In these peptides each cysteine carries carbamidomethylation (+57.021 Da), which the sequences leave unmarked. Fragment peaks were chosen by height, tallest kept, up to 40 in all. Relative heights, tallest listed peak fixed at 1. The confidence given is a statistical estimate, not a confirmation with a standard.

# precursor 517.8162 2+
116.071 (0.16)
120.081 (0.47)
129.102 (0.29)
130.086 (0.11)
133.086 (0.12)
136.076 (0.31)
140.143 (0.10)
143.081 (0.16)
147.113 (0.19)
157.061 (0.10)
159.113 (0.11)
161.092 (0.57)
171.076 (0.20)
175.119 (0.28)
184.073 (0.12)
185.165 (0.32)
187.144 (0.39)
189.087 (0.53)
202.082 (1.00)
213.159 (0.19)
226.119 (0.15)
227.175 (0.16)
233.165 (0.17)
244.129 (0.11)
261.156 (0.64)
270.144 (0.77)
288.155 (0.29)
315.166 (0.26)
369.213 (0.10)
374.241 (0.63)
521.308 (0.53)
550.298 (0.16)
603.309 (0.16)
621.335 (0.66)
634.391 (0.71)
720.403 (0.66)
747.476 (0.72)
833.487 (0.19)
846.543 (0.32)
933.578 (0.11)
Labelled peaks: 147.113 -> y1 +K, 261.156 -> y2 +N, 374.241 -> y3 +L, 521.308 -> y4 +F, 634.391 -> y5 +L, 747.476 -> y6 +I, 846.543 -> y7 +V, 933.578 -> y8 +S, 189.087 -> b2 +TS, 288.155 -> b3 +V, 129.102 -> y1-H2O, 130.086 -> y1-NH3, 244.129 -> y2-NH3, 171.076 -> b2-H2O, 270.144 -> b3-H2O, 161.092 -> a2, 185.165 -> int VI-CO, 213.159 -> int VI, 227.175 -> int IL, 120.081 -> F immonium
Best candidate: TSVILFLNK, firm, 99%
PTMs: none
Calculated mass: 1033.6172 Da
Error: +0.6 ppm
Share of listed intensity explained: 59%
Cleavages seen: 8 of 8
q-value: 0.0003
Protein match: G-protein alpha-subunit (A0A0F7SWB8)
Position in protein: 20-28
Taxon: Phaffia rhodozyma
Order not fixed by the main ion series: none

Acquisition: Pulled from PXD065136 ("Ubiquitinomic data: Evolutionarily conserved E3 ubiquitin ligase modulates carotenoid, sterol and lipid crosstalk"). Organism of origin: Phaffia rhodozyma. The digesting enzyme was trypsin. Precursors were fragmented using HCD; instrument: Q Exactive HF-X.